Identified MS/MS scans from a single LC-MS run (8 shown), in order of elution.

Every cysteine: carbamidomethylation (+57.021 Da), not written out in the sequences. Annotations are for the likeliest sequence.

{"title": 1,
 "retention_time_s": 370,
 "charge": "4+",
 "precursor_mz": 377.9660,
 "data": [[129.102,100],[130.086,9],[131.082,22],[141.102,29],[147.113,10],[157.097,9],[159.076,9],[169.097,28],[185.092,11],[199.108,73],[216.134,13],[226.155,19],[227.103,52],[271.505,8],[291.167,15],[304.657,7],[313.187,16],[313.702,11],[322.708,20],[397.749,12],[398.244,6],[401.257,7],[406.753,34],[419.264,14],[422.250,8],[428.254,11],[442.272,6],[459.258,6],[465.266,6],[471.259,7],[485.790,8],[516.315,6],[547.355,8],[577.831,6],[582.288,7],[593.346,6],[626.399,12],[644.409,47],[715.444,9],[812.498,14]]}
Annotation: y1-H2O (129.10), a2 (199.11), b2 (227.10), y6 (644.41), y8++ (406.75), int. AP-CO (141.10), int. AP (169.10), int. SA-CO (131.08), y6++ (322.71), int. PK (226.16), int. PSK (313.19), y3 (291.17), y8 (812.50), y4 (419.26), y2-H2O (216.13), y6-H2O (626.40), y8-H2O++ (397.75), y6-H2O++ (313.70), int. PS (185.09), y13+++ (428.25), y1 (147.11), y7 (715.44), y1-NH3 (130.09), int. SA (159.08), int. PS-CO (157.10), y8+++ (271.51), y5 (547.36), y10++ (485.79), int. PSKSA (471.26), b6-H2O++ (304.66), y12++ (593.35), y9++ (442.27)
Best match: PEPSKSAPAPKKGSK
Probability: 99%
Next best: none close
Elemental formula: C66H113N19O21

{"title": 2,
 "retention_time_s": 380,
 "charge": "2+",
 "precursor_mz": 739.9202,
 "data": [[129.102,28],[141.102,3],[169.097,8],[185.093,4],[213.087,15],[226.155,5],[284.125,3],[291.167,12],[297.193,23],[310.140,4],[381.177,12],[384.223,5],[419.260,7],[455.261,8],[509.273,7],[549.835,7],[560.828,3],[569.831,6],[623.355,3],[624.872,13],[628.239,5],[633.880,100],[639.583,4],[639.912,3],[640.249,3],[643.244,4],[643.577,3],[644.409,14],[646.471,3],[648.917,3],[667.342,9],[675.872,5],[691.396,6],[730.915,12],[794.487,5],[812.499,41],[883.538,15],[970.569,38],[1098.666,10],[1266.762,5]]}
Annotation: y13++ (633.88), y8 (812.50), y10 (970.57), y1-H2O (129.10), int. PAK (297.19), y9 (883.54), b2 (213.09), y6 (644.41), y13-H2O++ (624.87), parent-H2O++ (730.92), y3 (291.17), b4 (381.18), y11 (1098.67), b7 (667.34), int. PAKSA (455.26), int. PA (169.10), y11++ (549.84), b5 (509.27), y4 (419.26), y14++ (691.40), int. PK (226.16), int. PAKS (384.22), y8-H2O (794.49), y13 (1266.76), a2 (185.09), b3 (310.14), int. PA-CO (141.10), int. DPA (284.13), b13++ (623.36)
Best match: PDPAKSAPAPKKGSK
Probability: 99%
Next best: none close
Elemental formula: C65H111N19O20

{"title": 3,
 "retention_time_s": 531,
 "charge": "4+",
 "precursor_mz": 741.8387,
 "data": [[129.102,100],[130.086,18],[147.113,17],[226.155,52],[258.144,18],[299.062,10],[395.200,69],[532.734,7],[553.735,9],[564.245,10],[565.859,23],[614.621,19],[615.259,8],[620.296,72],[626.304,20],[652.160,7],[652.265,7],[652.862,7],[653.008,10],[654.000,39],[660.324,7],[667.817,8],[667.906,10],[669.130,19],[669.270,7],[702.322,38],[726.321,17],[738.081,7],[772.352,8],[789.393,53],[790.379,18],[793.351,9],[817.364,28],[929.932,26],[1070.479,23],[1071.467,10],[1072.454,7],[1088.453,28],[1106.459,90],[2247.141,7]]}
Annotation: y1-H2O (129.10), b10 (1106.46), y15+++ (620.30), y6++ (395.20), y6 (789.39), int. PK (226.16), y11++ (702.32), b10-H2O (1088.45), y13++ (817.36), y15++ (929.93), y2-NH3 (258.14), y1-NH3 (130.09), y1 (147.11), y4 (564.25), b10++ (553.74), int. PKNCD (615.26), b7-H2O (772.35), y8++ (532.73)
Best match: [+42.0106]-SSDDKSKSNDPKTEPKNCDPKCEQK
Probability: 90%
Next best: none close
Elemental formula: C118H194N36O49S2

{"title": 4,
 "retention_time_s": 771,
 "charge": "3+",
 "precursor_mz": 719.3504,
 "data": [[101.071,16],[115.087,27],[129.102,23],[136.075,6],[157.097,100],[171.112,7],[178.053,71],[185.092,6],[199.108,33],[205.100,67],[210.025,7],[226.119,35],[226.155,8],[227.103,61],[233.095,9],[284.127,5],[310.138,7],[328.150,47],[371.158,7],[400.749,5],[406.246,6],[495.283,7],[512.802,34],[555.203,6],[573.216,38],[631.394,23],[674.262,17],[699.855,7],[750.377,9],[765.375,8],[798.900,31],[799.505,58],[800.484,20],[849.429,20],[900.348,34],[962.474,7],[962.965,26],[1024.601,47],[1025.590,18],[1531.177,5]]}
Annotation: a2 (205.10), y9 (1024.60), int. PET (328.15), int. PTGDSD (573.22), y9++ (512.80), y15++ (798.90), y5 (631.39), y1-H2O (129.10), y16++ (849.43), immonium Q (101.07), y14++ (750.38), b2 (233.10), int. PTGD (371.16), y18++ (962.47), y13++ (699.86), int. PET-H2O (310.14), y3 (406.25)
Best match: TMPETPTGDSDPQPAPKKMK
Probability: 90%
Next best: none close
Elemental formula: C91H150N24O32S2

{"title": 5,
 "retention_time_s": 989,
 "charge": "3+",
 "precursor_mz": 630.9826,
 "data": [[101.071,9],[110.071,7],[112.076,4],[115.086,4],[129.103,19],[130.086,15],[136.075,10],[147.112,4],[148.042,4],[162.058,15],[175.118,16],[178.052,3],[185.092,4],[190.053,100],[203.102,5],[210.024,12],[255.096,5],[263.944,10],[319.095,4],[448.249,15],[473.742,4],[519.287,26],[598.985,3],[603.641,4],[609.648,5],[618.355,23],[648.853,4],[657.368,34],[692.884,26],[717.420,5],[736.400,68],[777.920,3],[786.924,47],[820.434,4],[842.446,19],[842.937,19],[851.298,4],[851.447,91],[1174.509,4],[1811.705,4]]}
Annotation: b1 (190.05), y17++ (851.45), y15++ (736.40), y16++ (786.92), y13++ (657.37), y5 (519.29), y14++ (692.88), y6 (618.36), y17-NH3++ (842.94), y17-H2O++ (842.45), y1 (175.12), y4 (448.25), a1 (162.06), immonium Q (101.07), b2-CH4SO (255.10), parent-CH4SO+++ (609.65), int. TT (203.10), y7 (717.42), b2 (319.10), y13-NH3++ (648.85), b11 (1174.51), int. TT-H2O (185.09), y16-H2O++ (777.92)
Best match: [+42.0106]-M[+15.9949]ETSAPRAGSQVVATTAR
Probability: 99%
Next best: none close
Elemental formula: C76H131N25O29S

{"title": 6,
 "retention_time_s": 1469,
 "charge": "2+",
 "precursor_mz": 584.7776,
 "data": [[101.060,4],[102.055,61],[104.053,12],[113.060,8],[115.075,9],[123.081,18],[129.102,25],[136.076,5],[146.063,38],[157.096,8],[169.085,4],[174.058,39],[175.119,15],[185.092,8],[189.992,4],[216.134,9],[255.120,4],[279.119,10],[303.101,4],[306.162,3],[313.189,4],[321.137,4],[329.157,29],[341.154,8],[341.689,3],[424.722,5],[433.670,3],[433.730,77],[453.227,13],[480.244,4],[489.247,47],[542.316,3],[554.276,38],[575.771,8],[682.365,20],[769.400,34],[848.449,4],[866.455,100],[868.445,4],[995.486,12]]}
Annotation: y7 (866.46), y7++ (433.73), immonium E (102.06), y8-H2O++ (489.25), b1 (174.06), y4 (554.28), a1 (146.06), y6 (769.40), y5 (682.37), y1 (175.12), y3 (453.23), immonium M (104.05), int. SK (216.13), int. PS (185.09), parent-H2O++ (575.77), int. PS-CO (157.10), y7-H2O++ (424.72), b2 (303.10), int. PSK (313.19), y7-H2O (848.45), y5++ (341.69), y2 (306.16)
Best match: [+42.0106]-MEPSKTFMR
Probability: 99%
Next best: none close
Elemental formula: C50H81N13O15S2

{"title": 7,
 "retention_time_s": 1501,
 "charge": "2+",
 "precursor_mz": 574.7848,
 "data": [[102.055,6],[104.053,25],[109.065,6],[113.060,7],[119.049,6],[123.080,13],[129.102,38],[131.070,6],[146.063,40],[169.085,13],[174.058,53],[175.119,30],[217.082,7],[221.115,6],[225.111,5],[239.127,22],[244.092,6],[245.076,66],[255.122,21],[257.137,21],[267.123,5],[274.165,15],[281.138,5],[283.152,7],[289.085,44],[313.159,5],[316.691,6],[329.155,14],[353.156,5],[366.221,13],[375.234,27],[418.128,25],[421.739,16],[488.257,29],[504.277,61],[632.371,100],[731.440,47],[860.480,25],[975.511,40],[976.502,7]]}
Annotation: y5 (632.37), y4 (504.28), y6 (731.44), y1 (175.12), y3 (375.23), immonium M (104.05), y7 (860.48), y7-H2O++ (421.74), y6++ (366.22), immonium E (102.06), y5++ (316.69)
Best match: [+43.0058]-MNEVKESLR
Probability: 90%
Next best: none close
Elemental formula: C46H81N15O17S

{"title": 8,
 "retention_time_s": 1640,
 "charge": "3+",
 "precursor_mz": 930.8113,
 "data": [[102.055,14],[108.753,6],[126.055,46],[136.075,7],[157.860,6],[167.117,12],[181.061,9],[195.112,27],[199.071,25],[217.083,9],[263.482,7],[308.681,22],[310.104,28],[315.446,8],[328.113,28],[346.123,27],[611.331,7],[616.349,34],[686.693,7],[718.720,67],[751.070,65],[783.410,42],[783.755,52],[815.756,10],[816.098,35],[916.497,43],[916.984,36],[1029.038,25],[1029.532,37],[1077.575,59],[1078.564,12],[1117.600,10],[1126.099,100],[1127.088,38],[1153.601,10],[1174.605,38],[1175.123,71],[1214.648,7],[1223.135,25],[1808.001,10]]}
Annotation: y21++ (1126.10), y20++ (1077.58), y17++ (916.50), y22++ (1174.61), y19++ 13C (1029.53), y5 (616.35), b3-H2O (328.11), int. PP (195.11), b3 (346.12), y19++ (1029.04), y23++ (1223.14), b2-H2O (199.07), y5++ (308.68), a1 (102.06), int. PP-CO (167.12), y21-NH3++ (1117.60), b2 (217.08), y23-NH3++ (1214.65)
Best match: [+42.0106]-SSEPPPPPQPPTHQASVGLLDTPRSR
Probability: 90%
Next best: none close
Elemental formula: C121H192N36O40

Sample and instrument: Taxonomy: Homo sapiens. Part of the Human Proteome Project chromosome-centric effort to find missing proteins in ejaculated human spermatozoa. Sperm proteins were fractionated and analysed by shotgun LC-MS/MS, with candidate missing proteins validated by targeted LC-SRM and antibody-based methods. Ejaculated human spermatozoa proteins fractionated and trypsin-digested; shotgun LC-MS/MS on Q Exactive instruments, with targeted LC-SRM and immunohistochemistry validation. Sample details: material: ejaculated spermatozoa. The peptides result from digestion with trypsin. Fragmentation was done with HCD.